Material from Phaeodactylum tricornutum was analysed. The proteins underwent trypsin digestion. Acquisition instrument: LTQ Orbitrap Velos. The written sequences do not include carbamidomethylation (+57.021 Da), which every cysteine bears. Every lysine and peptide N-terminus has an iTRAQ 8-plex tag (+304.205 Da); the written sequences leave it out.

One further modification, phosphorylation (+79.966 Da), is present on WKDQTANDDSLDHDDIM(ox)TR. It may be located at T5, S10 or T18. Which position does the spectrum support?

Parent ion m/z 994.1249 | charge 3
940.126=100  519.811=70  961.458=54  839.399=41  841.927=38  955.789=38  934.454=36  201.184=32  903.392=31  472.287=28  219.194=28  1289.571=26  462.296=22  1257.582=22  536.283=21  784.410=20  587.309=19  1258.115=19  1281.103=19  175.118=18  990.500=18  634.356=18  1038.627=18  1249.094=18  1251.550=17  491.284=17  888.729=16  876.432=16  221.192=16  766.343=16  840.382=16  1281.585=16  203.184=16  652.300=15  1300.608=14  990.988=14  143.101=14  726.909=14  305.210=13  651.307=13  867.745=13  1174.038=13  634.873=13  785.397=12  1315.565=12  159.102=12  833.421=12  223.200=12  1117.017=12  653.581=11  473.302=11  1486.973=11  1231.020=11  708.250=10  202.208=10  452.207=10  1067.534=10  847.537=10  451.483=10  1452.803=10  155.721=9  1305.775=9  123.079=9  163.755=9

The ion evidence from b5^2+ at 634.356, b8^2+ at 784.410 and b9^2+ at 841.927 matches a modified S10 and not a modification on T5. Modification at S10 explains y4 at 536.283, y6 at 766.343 and y7 at 903.392; modification at T18 does not. The modification is located at S10, i.e. WKDQTANDDS(ph)LDHDDIM(ox)TR.

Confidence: 99%
Matched peaks: 175.118 (y1) | 305.210 (whole tag) | 452.207 (y7^2+) | 462.296 (b2^2+) | 472.287 (y4-CH4SO) | 491.284 (b1) | 519.811 (b3^2+) | 536.283 (y4) | 587.309 (y5-CH4SO) | 634.356 (b5^2+) | 651.307 (y5) | 726.909 (b7^2+) | 766.343 (y6) | 784.410 (b8^2+) | 833.421 (b9-NH3^2+) | 839.399 (y7-CH4SO) | 841.927 (b9^2+) | 876.432 (b10-H3PO4^2+) | 903.392 (y7) | 961.458 (precursor-H3PO4^3+) | 990.500 (b12-H3PO4^2+) | 1038.627 (b3) | 1174.038 (b15-H3PO4^2+) | 1315.565 (y11-H3PO4) | 1452.803 (b7)